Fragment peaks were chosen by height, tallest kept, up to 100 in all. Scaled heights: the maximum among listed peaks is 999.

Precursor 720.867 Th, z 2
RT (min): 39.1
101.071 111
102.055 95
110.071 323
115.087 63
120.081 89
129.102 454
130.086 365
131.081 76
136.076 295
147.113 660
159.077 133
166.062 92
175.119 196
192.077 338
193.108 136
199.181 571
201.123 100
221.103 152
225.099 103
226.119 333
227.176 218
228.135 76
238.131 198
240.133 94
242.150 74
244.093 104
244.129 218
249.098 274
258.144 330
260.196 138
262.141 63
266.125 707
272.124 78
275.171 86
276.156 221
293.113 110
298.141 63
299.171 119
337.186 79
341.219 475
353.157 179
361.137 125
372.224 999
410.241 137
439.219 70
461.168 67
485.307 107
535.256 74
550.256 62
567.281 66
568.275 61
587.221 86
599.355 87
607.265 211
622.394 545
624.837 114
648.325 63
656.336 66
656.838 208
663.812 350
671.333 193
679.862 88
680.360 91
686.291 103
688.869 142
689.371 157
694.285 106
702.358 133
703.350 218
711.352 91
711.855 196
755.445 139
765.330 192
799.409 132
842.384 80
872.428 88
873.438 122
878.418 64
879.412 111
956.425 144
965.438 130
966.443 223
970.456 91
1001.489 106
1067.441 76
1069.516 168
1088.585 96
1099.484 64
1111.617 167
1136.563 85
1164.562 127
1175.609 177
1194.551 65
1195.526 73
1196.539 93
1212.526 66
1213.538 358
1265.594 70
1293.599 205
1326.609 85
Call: [Carbamidomethyl]-AHSSM[Oxidation]VGVNLPQK (favoured, 65%); AH[Carbamidomethyl]SSM[Oxidation]VGVNLPQK (outside chance, 10%)
Labelled peaks (best match): {"147.113": "y1", "275.171": "y2", "372.224": "y3", "485.307": "y4", "599.355": "y5", "755.445": "y7", "1088.585": "y10", "1175.609": "y11", "656.838": "y12++", "266.125": "b2", "353.157": "b3", "587.221": "b5", "686.291": "b6", "842.384": "b8", "956.425": "b9", "1069.516": "b10", "535.256": "b10++", "129.102": "y1-H2O", "130.086": "y1-NH3", "258.144": "y2-NH3", "1111.617": "y11-CH4SO", "624.837": "y12-CH4SO++", "648.325": "y12-NH3++", "101.071": "a1", "238.131": "a2", "688.869": "parent-CH4SO++", "711.855": "parent-H2O++", "110.071": "imm H", "689.371": "parent-CH4SO++ iso1"}

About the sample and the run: Organisms in this study: Homo sapiens and Mus musculus. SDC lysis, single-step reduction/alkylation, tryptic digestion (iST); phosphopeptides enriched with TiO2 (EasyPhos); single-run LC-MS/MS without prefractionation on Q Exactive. Sample details: material: pancreatic islets. Protein cleavage by trypsin. Spectra from Q Exactive, fragmentation method HCD.